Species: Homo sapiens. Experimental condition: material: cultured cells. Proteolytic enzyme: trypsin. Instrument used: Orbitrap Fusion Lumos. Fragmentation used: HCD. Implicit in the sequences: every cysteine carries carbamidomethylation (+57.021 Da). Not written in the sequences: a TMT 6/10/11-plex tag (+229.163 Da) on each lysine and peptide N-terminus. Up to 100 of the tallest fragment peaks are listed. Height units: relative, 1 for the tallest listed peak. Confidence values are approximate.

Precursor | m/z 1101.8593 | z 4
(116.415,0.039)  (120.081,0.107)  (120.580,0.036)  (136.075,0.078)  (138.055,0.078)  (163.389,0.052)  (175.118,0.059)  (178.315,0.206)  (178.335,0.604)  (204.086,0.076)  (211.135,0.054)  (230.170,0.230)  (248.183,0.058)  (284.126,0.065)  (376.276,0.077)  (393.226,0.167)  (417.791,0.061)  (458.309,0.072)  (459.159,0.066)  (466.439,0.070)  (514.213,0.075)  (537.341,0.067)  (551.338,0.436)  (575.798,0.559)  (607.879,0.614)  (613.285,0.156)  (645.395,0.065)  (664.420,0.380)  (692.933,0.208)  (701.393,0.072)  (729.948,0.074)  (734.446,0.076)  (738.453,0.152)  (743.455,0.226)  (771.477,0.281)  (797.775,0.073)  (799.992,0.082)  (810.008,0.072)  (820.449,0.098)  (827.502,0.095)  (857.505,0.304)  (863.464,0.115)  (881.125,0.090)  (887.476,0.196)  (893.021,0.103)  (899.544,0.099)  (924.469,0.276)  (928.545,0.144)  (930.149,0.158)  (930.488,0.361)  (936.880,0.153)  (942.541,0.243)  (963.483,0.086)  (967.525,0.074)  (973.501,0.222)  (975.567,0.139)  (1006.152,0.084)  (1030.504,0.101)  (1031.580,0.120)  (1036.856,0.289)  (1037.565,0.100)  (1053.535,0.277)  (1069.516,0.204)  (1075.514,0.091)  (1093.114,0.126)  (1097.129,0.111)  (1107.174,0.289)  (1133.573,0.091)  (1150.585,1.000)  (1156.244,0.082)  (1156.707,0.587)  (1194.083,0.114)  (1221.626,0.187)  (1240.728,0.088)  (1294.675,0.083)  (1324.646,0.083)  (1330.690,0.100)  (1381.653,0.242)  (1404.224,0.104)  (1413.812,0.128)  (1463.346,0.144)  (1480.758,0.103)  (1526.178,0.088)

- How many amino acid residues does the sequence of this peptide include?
  Residue count: 35.

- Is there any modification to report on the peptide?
  Yes, list deamidation on N12.

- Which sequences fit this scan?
  KQSLGELIGTLN[+0.9840]AAKVPADTEVVCAPPTAYIDFAR (confidence 0.98)

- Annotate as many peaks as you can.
  immonium F = 120.081; immonium Y = 136.075; y1 = 175.118; cleaved tag = 230.170; int. PAD = 284.126; y3 = 393.226; b4++ = 458.309; int. PADTE = 514.213; b6++ = 551.338; y10++ = 575.798; b7++ = 607.879; int. PADTEV = 613.285; b8++ = 664.420; b9++ = 692.933; b10-H2O++ = 734.446; b15+++ = 738.453; b10++ = 743.455; b16+++ = 771.477; b11++ = 799.992; b18+++ = 827.502; b12++ = 857.505; b13++ = 893.021; b14++ = 928.545; b21+++ = 942.541; b22+++ = 975.567; y9 = 1053.535; b15++ = 1107.174; y10-NH3 = 1133.573; y10 = 1150.585; b16++ = 1156.707; y11 = 1221.626; y12 = 1381.653

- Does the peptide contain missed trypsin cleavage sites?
  After K1 and K15; 2 in total.

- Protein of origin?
  Triosephosphate isomerase (TPI1, P60174), residues 19 to 53.

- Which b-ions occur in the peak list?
  b4, b6, b7, b8, b9, b10, b11, b12, b13, b14, b15, b16, b18, b21 and b22.